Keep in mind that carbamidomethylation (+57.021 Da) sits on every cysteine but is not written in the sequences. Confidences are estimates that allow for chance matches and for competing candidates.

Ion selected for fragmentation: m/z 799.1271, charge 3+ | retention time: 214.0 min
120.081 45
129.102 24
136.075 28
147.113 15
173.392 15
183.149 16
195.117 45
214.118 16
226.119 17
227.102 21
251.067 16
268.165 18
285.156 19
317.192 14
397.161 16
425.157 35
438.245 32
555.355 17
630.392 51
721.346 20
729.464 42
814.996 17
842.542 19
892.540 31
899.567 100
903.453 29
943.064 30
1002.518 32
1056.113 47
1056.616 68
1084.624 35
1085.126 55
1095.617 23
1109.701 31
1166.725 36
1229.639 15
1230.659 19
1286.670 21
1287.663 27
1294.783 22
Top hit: unidentified

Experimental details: Proteins were cut into peptides with trypsin. Note that the data were acquired on Orbitrap Fusion with HCD fragmentation.